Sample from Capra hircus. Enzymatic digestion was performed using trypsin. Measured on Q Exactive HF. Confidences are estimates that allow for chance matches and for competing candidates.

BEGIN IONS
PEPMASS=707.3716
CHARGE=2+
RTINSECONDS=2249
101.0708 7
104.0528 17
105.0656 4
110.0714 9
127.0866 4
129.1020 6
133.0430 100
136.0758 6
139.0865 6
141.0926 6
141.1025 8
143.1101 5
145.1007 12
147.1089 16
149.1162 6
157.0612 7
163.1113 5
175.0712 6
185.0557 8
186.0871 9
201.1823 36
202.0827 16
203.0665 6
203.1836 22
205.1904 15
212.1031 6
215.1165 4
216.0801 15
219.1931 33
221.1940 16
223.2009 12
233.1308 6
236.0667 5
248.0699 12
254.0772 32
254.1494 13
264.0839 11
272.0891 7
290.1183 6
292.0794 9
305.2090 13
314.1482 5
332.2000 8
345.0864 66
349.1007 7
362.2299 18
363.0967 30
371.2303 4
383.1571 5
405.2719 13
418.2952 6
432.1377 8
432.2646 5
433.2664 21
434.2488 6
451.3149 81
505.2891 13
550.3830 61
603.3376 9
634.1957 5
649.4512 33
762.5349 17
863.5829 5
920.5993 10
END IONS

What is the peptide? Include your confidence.
DSC(cam)MGTLVVK(itraq8)
Probability correct: 99%
Alternatives: none

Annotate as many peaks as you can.
Imm-M at 104.0528; Imm-C(cam) at 133.0430; a2+ at 175.0712; b2-H2O+ at 185.0557; b2+ at 203.0665; cleaved tag at 305.2090; b3-H2O+ at 345.0864; internal C(cam)MG at 349.1007; b3+ at 363.0967; y1+ at 451.3149; y2+ at 550.3830; b6-H2O+ at 634.1957; y3+ at 649.4512; y4+ at 762.5349; y5+ at 863.5829; y6+ at 920.5993

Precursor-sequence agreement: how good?
Taking 707.3728 as the calculated m/z, the error equals -1.7 ppm.